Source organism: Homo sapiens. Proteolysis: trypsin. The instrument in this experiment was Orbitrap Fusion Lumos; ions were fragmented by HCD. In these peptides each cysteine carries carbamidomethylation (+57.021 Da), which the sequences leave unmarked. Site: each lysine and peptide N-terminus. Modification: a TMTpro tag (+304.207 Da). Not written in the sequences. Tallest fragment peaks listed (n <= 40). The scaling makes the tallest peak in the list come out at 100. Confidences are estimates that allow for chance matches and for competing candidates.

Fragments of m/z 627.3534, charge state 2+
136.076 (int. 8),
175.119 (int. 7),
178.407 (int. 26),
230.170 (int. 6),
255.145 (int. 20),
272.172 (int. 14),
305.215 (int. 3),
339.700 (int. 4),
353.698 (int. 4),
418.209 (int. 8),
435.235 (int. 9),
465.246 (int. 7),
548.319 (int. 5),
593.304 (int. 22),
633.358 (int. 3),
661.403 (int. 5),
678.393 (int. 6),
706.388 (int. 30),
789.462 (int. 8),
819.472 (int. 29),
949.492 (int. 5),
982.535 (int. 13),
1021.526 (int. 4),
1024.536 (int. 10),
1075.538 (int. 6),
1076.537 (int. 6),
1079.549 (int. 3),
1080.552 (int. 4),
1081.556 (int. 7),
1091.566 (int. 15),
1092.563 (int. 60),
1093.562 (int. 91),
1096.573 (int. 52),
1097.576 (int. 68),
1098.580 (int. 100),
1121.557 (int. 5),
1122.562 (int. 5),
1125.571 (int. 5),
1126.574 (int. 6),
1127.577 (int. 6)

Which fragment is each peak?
[(175.119, "y1"), (272.172, "y2"), (435.235, "y3"), (548.319, "y4"), (661.403, "y5"), (789.462, "y6"), (465.246, "b1"), (593.304, "b2"), (706.388, "b3"), (819.472, "b4"), (982.535, "b5"), (255.145, "y2-NH3"), (418.209, "y3-NH3"), (678.393, "a3"), (136.076, "imm Y"), (305.215, "cleaved tag")]

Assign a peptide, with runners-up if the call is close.
CQIIYPR - 99%